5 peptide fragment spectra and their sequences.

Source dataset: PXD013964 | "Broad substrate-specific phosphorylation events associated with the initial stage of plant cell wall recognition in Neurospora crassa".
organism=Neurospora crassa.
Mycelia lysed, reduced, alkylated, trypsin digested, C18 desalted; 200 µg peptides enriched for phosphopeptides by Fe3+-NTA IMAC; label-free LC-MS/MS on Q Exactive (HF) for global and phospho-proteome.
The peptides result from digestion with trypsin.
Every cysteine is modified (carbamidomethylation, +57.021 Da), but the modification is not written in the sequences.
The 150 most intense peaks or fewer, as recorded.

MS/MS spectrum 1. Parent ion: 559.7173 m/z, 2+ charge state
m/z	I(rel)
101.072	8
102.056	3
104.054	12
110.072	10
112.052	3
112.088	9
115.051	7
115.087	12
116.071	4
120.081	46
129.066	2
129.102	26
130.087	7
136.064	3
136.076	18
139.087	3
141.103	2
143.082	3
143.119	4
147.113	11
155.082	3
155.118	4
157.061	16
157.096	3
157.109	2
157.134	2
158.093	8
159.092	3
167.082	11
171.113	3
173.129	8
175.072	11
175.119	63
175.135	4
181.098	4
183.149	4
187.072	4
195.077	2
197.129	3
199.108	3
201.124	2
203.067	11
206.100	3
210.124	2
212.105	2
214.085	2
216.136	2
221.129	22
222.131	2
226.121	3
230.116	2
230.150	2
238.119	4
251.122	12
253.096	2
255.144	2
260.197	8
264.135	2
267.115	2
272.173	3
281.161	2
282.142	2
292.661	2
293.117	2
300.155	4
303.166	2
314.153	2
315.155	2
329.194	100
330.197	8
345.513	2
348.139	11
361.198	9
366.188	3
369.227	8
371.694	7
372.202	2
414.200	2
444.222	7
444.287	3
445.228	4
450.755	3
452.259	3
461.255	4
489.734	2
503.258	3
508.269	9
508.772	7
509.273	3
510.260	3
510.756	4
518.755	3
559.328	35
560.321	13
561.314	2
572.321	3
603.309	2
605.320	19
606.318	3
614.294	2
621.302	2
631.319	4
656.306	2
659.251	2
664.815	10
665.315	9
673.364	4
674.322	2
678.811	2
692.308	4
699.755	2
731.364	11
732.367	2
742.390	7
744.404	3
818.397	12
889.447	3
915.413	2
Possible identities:
* SDSGS[Phospho]PFWR	0.95
Chemical formula: C46H64N13O18P
Matched intensity: 27%
Backbone bonds with an ion: 5 of 8
Species: Neurospora crassa
Order not fixed by the main ion series: S1-D2, S3-S5
Interpreted peaks: 112.088 (Imm-R-NH3), 120.081 (Imm-F), 157.109 (y1-H2O), 158.093 (y1-NH3), 159.092 (Imm-W), 175.072 (a2), 175.119 (y1), 203.067 (b2), 303.166 (y4++), 361.198 (y2), 366.188 (y6-H3PO4++), 508.269 (y3), 509.273 (y3 13C), 605.320 (y4), 606.318 (y4 13C), 731.364 (y6-H3PO4), 732.367 (y6-H3PO4 13C), 818.397 (y7-H3PO4)

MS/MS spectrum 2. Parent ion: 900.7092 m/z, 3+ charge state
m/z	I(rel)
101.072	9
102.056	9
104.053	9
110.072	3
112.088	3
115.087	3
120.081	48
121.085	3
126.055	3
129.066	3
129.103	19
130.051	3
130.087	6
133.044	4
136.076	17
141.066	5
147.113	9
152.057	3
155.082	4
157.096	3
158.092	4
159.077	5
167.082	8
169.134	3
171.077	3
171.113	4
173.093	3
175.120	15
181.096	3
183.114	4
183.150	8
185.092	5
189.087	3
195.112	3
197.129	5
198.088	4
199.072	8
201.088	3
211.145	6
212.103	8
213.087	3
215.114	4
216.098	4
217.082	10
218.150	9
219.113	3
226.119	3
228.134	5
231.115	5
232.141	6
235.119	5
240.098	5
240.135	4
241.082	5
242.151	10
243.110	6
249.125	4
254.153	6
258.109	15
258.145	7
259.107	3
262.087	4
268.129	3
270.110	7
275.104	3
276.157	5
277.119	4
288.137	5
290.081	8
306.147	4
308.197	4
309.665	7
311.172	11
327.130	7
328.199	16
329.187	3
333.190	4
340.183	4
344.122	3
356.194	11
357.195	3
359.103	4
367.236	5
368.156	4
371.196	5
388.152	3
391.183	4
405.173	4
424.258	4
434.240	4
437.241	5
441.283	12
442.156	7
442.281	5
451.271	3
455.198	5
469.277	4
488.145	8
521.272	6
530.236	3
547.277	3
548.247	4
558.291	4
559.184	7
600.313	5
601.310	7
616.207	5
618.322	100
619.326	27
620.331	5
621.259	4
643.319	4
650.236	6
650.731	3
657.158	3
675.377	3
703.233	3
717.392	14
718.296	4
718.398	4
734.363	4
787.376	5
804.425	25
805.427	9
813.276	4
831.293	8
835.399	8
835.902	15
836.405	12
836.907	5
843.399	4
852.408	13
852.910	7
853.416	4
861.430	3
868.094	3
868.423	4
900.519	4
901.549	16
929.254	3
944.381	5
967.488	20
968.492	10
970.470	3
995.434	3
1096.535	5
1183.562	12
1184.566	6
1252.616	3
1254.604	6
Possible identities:
* CES[Phospho]EAGSQLQEFASEYSVPSTTGR	0.85
* CESEAGS[Phospho]QLQEFASEYSVPSTTGR	0.15
Same sequence; the site is what is uncertain.
Chemical formula: C108H167N30O47PS
Matched intensity: 55%
Backbone bonds with an ion: 14 of 23
Species: Neurospora crassa
Order not fixed by the main ion series: C1-E2, S3-A5, G6-F12
Interpreted peaks, assuming the first: 101.072 (Imm-Q), 102.056 (Imm-E), 112.088 (Imm-R-NH3), 120.081 (Imm-F), 121.085 (Imm-F 13C), 129.066 (int. AG), 133.044 (a1), 136.076 (Imm-Y), 141.066 (int. AS-H2O), 157.096 (int. PS-CO), 158.092 (y1-NH3), 159.077 (int. AS), 167.082 (int. PS-H2O), 169.134 (int. VP-CO), 171.077 (int. ST-H2O), 173.093 (int. EA-CO), 175.120 (y1), 185.092 (int. PS), 189.087 (int. ST), 197.129 (int. VP), 198.088 (int. SQ-H2O), 199.072 (int. SE-H2O), 201.088 (int. EA), 215.114 (y2-NH3), 216.098 (int. SQ), 217.082 (int. SE), 219.113 (int. FA), 232.141 (y2), 240.098 (int. QE-H2O), 242.151 (int. QL), 249.125 (int. EF-CO), 258.109 (int. QE), 259.107 (int. EF-H2O), 262.087 (a2), 277.119 (int. EF), 288.137 (int. FAS-H2O), 290.081 (b2), 306.147 (int. FAS), 309.665 (y6++), 333.190 (y3), 359.103 (b3-H3PO4), 371.196 (int. LQE), 434.240 (y4), 488.145 (b4-H3PO4), 521.272 (y5), 559.184 (b5-H3PO4), 600.313 (y6-H2O), 616.207 (b6-H3PO4), 618.322 (y6), 619.326 (y6 13C), 620.331 (y6 13C2), 657.158 (b5), 703.233 (b7-H3PO4), 717.392 (y7), 718.398 (y7 13C), 804.425 (y8), 805.427 (y8 13C), 831.293 (b8-H3PO4), 944.381 (b9-H3PO4), 967.488 (y9), 968.492 (y9 13C), 1096.535 (y10), 1183.562 (y11), 1184.566 (y11 13C), 1254.604 (y12)

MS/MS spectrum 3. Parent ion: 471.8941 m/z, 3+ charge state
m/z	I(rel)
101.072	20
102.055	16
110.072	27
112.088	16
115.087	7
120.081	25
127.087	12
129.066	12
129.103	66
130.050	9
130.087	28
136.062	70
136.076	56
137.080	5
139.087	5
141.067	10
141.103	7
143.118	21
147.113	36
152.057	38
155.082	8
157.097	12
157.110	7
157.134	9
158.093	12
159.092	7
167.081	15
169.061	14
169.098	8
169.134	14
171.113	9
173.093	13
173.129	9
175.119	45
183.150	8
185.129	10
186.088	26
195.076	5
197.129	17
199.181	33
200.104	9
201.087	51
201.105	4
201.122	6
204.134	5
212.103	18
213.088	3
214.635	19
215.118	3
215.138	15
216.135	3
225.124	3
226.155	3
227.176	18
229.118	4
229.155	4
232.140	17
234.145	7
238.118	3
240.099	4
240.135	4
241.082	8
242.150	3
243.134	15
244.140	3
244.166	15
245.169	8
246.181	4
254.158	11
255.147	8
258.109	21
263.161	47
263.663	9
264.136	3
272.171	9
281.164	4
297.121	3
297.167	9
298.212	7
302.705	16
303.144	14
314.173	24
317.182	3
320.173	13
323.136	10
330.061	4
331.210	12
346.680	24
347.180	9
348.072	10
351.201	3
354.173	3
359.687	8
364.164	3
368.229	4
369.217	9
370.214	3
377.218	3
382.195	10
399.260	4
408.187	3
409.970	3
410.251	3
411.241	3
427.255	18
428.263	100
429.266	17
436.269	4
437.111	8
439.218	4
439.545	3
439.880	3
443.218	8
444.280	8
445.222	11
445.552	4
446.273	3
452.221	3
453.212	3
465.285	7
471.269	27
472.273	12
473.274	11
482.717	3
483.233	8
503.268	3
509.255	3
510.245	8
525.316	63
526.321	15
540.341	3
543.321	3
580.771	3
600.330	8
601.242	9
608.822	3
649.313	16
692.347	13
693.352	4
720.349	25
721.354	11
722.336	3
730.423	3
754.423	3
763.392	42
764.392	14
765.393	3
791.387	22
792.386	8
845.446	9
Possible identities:
* YRYPS[Phospho]AAPPVGR	0.99
Chemical formula: C61H93N18O19P
Matched intensity: 30%
Backbone bonds with an ion: 7 of 11
Species: Neurospora crassa
Order not fixed by the main ion series: Y1-R2, P4-A7
Interpreted peaks: 112.088 (Imm-R-NH3), 136.076 (Imm-Y), 137.080 (Imm-Y 13C), 157.110 (y1-H2O), 158.093 (y1-NH3), 175.119 (y1), 214.635 (y4++), 232.140 (y2), 240.135 (int. AAP), 263.161 (y5++), 263.663 (y5++ 13C), 303.144 (b2-NH3), 320.173 (b2), 331.210 (y3), 351.201 (int. PPVG), 410.251 (y4-H2O), 411.241 (y4-NH3), 428.263 (y4), 429.266 (y4 13C), 483.233 (b3), 525.316 (y5), 526.321 (y5 13C), 601.242 (int. PS[Phospho]AAPP), 649.313 (b5-H3PO4), 720.349 (b6-H3PO4), 721.354 (b6-H3PO4 13C), 791.387 (b7-H3PO4), 792.386 (b7-H3PO4 13C)

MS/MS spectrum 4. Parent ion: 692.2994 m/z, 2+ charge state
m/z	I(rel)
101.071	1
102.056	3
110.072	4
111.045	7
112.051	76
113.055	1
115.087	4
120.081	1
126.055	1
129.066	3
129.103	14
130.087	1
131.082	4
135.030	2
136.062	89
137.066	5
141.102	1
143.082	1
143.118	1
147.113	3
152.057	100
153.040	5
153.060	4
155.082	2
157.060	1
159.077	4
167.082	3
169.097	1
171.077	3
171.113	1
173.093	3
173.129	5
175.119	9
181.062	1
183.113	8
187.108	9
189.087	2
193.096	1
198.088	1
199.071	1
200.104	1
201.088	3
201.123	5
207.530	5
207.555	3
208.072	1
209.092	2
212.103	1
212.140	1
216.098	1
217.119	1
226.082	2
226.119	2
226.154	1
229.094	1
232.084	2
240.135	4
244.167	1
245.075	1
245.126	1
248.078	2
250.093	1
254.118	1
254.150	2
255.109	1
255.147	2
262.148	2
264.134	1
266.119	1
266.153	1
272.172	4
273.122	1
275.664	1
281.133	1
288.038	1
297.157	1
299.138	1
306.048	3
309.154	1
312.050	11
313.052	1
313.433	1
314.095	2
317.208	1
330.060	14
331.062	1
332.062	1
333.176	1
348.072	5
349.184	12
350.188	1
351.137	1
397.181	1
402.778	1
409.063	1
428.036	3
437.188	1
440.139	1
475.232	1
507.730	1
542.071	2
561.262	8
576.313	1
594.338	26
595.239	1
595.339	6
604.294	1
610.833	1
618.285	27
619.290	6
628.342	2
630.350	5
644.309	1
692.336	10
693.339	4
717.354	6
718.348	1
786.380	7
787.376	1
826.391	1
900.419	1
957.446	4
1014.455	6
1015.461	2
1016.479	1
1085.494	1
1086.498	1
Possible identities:
* LSAGGNS[Phospho]VGPDSSR	0.99
Chemical formula: C51H87N18O25P
Matched intensity: 18%
Backbone bonds with an ion: 7 of 13
Species: Neurospora crassa
Order not fixed by the main ion series: L1-S2, A3-S7, P10-D11
Interpreted peaks: 173.129 (a2), 175.119 (y1), 183.113 (b2-H2O), 201.123 (b2), 244.167 (a3), 245.126 (y2-NH3), 254.150 (b3-H2O), 262.148 (y2), 349.184 (y3), 350.188 (y3 13C), 507.730 (y11-H3PO4++), 561.262 (y5), 618.285 (y6), 619.290 (y6 13C), 717.354 (y7), 786.380 (y8-H3PO4), 900.419 (y9-H3PO4), 957.446 (y10-H3PO4), 1014.455 (y11-H3PO4), 1015.461 (y11-H3PO4 13C), 1085.494 (y12-H3PO4), 1086.498 (y12-H3PO4 13C)

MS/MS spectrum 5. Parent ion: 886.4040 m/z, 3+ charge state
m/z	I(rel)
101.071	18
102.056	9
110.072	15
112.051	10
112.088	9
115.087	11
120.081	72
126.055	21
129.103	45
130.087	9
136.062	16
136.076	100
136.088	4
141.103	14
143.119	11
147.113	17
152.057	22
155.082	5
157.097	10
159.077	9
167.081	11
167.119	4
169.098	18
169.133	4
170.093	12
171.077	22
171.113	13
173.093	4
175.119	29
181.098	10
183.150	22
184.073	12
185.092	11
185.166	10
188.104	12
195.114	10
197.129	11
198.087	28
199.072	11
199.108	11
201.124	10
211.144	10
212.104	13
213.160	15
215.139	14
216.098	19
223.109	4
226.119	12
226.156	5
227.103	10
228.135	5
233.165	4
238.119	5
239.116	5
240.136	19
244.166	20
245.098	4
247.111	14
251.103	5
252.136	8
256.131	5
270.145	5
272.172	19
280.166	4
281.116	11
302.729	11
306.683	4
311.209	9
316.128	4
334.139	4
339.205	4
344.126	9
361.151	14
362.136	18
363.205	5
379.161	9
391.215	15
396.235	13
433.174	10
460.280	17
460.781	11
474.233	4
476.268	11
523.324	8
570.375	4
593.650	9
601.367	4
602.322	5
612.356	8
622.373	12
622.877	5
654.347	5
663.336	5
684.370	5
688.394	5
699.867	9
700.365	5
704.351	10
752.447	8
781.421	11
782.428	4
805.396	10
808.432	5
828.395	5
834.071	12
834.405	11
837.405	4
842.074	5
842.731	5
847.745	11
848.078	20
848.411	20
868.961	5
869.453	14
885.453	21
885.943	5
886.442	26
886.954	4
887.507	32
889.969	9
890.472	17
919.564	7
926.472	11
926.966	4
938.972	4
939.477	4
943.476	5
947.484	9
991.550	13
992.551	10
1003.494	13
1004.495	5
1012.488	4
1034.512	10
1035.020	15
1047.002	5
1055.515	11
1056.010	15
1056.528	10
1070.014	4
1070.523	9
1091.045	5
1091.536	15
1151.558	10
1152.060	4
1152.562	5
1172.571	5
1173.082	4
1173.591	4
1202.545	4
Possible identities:
* QSYASEDYENEVRS[Phospho]PPLPSRPR	0.90
Chemical formula: C110H170N33O42P
Matched intensity: 26%
Backbone bonds with an ion: 6 of 21
Species: Neurospora crassa
Order not fixed by the main ion series: Q1-S2, A4-S14, P15-L17, P18-R20
Interpreted peaks: 101.071 (a1), 102.056 (Imm-E), 112.088 (Imm-R-NH3), 136.076 (Imm-Y), 175.119 (y1), 188.104 (a2), 198.087 (b2-H2O), 199.072 (b2-NH3), 216.098 (b2), 272.172 (y2), 306.683 (y5++), 361.151 (b3-H2O), 362.136 (b3-NH3), 379.161 (b3), 433.174 (b4-NH3), 460.280 (y8++), 460.781 (y8++ 13C), 612.356 (y5), 622.373 (y11-H3PO4++), 622.877 (y11-H3PO4++ 13C), 808.432 (y14-H3PO4++), 889.969 (y15-H3PO4++), 890.472 (y15-H3PO4++ 13C), 947.484 (y16-H3PO4++), 1055.515 (y18-H3PO4++), 1056.010 (y18-H3PO4++ 13C), 1091.045 (y19-H3PO4++), 1172.571 (y20-H3PO4++), 1173.082 (y20-H3PO4++ 13C), 1173.591 (y20-H3PO4++ 13C2)